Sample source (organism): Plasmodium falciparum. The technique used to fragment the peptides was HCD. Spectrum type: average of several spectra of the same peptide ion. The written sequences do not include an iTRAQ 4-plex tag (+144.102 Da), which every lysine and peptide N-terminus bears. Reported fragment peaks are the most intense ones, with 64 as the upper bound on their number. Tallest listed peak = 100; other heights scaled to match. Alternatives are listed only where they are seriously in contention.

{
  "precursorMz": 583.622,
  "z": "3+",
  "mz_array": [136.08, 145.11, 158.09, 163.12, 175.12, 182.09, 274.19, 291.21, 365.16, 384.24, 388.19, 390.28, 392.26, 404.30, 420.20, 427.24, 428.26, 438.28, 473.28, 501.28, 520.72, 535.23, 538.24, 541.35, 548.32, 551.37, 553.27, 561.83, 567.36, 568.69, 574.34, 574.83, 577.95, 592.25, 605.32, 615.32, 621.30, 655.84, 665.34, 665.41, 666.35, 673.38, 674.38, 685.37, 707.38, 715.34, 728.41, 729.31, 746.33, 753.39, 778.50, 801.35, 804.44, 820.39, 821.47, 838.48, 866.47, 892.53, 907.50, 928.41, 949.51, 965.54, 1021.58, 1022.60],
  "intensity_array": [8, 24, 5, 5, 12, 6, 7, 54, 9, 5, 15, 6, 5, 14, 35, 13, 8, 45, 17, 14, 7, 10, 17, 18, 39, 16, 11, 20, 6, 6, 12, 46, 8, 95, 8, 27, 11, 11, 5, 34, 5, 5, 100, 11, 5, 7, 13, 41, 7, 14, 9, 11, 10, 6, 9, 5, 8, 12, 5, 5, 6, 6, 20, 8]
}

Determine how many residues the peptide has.
It contains 14 residues.

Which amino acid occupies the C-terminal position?
Arginine (R)

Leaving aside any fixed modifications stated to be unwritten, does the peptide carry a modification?
No, none to report.

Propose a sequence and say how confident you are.
* ITSLDFQAHGDMNR, 0.99

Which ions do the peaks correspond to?
m/z 674.38: b5
m/z 592.25: y5
m/z 729.31: y6
m/z 420.20: y3
m/z 145.11: cleaved tag
m/z 541.35: b4-H2O
m/z 538.24: y9^2
m/z 175.12: y1
m/z 535.23: y4
m/z 365.16: y6^2
m/z 577.95: precursor-NH3^3
m/z 428.26: b3-H2O
m/z 746.33: y13^2
m/z 949.51: b7
m/z 158.09: y1-NH3
m/z 928.41: y8
m/z 665.34: b11^2

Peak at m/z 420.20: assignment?
m/z 420.20: y3, the last 3 residues (MNR), charge 1+.